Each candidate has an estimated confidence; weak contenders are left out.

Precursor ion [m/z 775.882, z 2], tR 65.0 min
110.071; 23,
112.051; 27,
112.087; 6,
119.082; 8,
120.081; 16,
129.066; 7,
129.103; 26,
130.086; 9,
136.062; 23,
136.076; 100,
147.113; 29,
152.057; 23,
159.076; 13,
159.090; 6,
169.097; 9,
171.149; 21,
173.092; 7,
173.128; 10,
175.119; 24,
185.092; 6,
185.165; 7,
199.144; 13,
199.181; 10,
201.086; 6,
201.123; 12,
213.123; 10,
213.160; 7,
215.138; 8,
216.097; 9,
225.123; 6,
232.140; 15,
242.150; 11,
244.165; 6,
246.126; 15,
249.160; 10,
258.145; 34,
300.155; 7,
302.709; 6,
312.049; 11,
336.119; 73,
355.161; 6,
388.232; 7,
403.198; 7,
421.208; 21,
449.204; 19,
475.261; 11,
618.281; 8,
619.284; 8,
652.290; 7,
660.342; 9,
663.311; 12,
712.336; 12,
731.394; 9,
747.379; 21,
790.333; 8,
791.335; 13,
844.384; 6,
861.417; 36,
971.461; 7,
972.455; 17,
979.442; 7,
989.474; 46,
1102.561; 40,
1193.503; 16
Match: GDYIIQNSANSGVGR 99%
Mods: none
Monoisotopic mass: 1549.7485 Da
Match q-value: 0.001
Organism: Caenorhabditis elegans
Residues the ladder does not order: G1-Y3, A9-N10, G12-V13
Fragment assignments: 175.12 (y1), 232.14 (y2), 388.23 (y4), 475.26 (y5), 660.34 (y7), 747.38 (y8), 861.42 (y9), 989.47 (y10), 1102.56 (y11), 336.12 (b3), 449.20 (b4), 844.38 (y9-NH3), 971.46 (y10-H2O), 972.46 (y10-NH3), 421.21 (a4), 159.08 (internal SA), 242.15 (internal IQ), 112.09 (R-NH3 immonium), 136.08 (Y immonium)

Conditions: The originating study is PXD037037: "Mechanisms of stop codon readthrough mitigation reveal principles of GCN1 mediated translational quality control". Species listed for the study: Caenorhabditis elegans and Homo sapiens. The sample was digested using trypsin. Spectra were acquired by HCD fragmentation; the instrument was Q Exactive HF.